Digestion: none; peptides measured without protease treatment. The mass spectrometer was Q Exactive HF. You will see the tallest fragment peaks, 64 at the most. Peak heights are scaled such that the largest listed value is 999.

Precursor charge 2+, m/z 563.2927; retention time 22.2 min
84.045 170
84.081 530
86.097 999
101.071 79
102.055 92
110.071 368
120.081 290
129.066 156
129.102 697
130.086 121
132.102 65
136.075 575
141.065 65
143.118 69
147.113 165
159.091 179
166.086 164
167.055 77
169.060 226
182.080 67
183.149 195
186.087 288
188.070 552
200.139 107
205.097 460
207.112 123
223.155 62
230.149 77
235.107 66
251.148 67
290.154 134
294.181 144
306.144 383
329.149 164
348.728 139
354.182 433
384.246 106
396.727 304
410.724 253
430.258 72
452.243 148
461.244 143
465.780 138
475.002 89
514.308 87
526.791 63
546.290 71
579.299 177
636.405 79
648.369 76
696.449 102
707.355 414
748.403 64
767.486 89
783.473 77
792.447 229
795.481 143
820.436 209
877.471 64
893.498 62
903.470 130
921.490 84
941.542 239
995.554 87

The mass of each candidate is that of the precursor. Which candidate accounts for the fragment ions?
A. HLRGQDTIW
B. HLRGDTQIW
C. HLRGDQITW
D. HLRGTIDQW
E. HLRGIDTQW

Answer: C

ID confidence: 0.99
Identified fragments: 84.045: immonium Q-NH3, 86.097: immonium L/I, 101.071: immonium Q, 110.071: immonium H, 159.091: immonium W, 205.097: y1, 223.155: a2, 251.148: b2, 290.154: b5++, 306.144: y2, 354.182: b6++, 410.724: b7++, 452.243: b8-H2O++, 461.244: b8++, 579.299: b5, 707.355: b6, 792.447: a7, 820.436: b7, 893.498: a8, 903.470: b8-H2O, 921.490: b8